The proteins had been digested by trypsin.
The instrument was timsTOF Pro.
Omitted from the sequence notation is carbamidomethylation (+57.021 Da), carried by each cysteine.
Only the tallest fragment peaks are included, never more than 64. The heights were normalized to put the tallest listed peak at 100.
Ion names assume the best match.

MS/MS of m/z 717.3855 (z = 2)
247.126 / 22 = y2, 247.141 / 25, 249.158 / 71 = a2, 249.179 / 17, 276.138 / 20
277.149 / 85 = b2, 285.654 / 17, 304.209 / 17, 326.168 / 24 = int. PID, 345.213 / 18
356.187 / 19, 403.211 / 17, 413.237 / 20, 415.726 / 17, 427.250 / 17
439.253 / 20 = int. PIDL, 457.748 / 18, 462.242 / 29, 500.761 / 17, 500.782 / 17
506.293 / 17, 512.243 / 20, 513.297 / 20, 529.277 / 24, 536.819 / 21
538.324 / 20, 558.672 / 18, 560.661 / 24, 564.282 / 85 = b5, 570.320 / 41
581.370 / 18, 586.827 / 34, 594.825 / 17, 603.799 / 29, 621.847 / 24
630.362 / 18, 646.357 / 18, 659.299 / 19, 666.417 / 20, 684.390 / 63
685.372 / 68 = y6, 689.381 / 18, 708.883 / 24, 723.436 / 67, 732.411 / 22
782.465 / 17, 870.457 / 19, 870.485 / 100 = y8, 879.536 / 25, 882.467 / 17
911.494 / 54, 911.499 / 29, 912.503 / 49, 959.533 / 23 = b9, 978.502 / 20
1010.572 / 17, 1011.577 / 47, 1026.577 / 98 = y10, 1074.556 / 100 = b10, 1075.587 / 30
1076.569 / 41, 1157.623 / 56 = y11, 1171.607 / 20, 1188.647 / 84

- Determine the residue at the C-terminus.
  Glutamate (E)

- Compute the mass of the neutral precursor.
  That works out to 1432.756 Da: (m/z − 1.00728) × 2.

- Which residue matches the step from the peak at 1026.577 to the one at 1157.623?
  Delta = 131.046; match: methionine (M) (residue mass 131.040).

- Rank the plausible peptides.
  - YLMGVGKPIDLVE (99%)

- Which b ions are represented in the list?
  b2, b5, b9 and b10.

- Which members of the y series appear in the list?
  y2, y6, y8, y10 and y11.

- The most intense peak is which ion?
  m/z 870.485: y8, the last 8 residues (GKPIDLVE), charge 1+.

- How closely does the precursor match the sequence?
  The m/z should be 717.3891 in theory, so the error is -5.0 ppm.